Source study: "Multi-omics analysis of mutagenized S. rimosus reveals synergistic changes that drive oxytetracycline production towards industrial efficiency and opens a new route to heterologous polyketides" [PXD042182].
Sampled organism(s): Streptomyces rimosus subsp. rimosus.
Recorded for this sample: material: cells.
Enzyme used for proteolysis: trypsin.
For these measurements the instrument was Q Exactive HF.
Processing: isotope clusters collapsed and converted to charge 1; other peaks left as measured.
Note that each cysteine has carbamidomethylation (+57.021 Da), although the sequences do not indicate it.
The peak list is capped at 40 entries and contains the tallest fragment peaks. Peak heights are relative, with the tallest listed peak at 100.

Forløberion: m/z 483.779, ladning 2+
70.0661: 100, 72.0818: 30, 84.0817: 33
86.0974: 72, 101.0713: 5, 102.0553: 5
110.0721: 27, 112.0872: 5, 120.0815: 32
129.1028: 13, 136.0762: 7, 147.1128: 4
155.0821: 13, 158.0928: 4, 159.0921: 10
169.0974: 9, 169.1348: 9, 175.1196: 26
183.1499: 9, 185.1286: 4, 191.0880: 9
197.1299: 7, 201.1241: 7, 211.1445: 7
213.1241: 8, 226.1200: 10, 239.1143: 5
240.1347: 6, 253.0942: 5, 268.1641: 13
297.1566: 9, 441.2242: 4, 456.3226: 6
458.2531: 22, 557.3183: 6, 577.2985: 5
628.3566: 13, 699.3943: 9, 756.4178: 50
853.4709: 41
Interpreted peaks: 175.1196 is y1 +R, 458.2531 is y3 +PW, 557.3183 is y4 +V, 628.3566 is y5 +A, 699.3943 is y6 +A, 756.4178 is y7 +G, 853.4709 is y8 +P, 211.1445 is b2 +LP, 268.1641 is b3 +G, 158.0928 is y1-NH3, 441.2242 is y3-NH3, 183.1499 is a2, 155.0821 is int. PG, 169.1348 is int. VP-CO, 197.1299 is int. VP, 226.1200 is int. PGA, 297.1566 is int. PGAA, 70.0661 is immonium P, 72.0818 is immonium V, 86.0974 is immonium L/I, 112.0872 is immonium R-NH3, 159.0921 is immonium W
Proposed peptide: LPGAAVPWR
P(correct): 99%
Other candidates: nothing close
Formula: C46H71N13O10; Matched intensity: 71%; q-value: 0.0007; Source protein: ATP-binding protein (SRIMR7_26310, A0ABY3Z830); Organism: Streptomyces rimosus; Residues the ladder does not order: P7-W8